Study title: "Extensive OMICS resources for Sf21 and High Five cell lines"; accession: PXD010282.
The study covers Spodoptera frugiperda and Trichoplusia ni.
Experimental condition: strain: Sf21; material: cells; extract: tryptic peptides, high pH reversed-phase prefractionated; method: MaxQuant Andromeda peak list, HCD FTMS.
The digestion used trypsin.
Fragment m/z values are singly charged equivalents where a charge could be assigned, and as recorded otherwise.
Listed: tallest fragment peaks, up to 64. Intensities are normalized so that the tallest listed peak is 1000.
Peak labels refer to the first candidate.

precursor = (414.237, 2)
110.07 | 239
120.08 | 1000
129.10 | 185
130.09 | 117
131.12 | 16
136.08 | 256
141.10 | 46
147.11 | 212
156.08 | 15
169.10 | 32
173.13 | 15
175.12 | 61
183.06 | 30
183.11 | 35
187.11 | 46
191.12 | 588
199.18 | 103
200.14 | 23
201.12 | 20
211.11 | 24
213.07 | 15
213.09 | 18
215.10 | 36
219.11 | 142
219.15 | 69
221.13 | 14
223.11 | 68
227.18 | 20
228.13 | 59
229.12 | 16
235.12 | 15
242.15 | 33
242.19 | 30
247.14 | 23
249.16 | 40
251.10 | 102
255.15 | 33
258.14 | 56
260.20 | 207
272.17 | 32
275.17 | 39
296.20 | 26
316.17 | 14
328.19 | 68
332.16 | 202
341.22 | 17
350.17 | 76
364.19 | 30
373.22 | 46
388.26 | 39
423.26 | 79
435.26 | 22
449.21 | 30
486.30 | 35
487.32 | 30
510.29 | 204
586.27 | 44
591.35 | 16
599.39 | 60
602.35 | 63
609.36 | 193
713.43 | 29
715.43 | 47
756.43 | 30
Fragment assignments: {"imm(F)": 120.08, "y1-H2O": 129.10, "y1-NH3": 130.09, "imm(Y)": 136.08, "y1": 147.11, "int(VS-H2O)": 169.10, "int(VS)": 187.11, "a2": 191.12, "b2": 219.11, "int(FV-CO)": 219.15, "int(SY-CO)": 223.11, "y2-H2O": 242.19, "int(FV)": 247.14, "int(SY)": 251.10, "y2": 260.20, "int(VSY-H2O)": 332.16, "int(VSY)": 350.17, "int(SYL)": 364.19, "y3": 423.26, "y4": 510.29, "y5-H2O": 591.35, "y5": 609.36, "y6": 756.43}
Putative peptide: AFVSYLK
Assignment confidence: 99%
Modifications: none
Formula: C41H62N8O10
Bond coverage: 6 of 6
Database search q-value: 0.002
Observed mass: 826.459 Da
Order not shown by the fragments: none